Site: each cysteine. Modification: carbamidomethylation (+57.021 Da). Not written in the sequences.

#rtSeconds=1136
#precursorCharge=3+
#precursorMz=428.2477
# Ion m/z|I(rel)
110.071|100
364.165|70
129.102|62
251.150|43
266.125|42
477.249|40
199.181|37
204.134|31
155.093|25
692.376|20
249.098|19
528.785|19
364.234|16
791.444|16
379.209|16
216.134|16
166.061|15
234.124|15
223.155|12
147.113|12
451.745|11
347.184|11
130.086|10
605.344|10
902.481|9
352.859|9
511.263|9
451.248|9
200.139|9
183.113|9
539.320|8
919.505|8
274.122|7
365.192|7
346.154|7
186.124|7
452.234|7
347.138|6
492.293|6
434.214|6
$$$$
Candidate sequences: {"LLHQVSKLCGK": "99%"}
Calculated mass: 1281.7227 Da; Precursor mass error: -1.1 ppm; Bonds covered: 9 of 10; Observed mass: 1281.721 Da; Order taken from the database: none
Matched peaks: H immonium at 110.071; y1-H2O at 129.102; y1-NH3 at 130.086; y1 at 147.113; y2-H2O at 186.124; a2 at 199.181; y2 at 204.134; internal SK at 216.134; internal LH-CO at 223.155; internal LH at 251.150; internal HQ at 266.125; internal LC at 274.122; y3-H2O at 346.154; y3-NH3 at 347.138; y9^3 at 352.859; y3 at 364.165; b3 at 364.234; internal HQV at 365.192; internal LHQ at 379.209; y8-H2O^2 at 451.248; y8-NH3^2 at 451.745; y4 at 477.249; b4 at 492.293; y9^2 at 528.785; y5 at 605.344; y6 at 692.376; y7 at 791.444; y8-NH3 at 902.481; y8 at 919.505

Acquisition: Conditions of this sample: run type: standard. Spectra were acquired by HCD fragmentation. Source: synthetic peptides.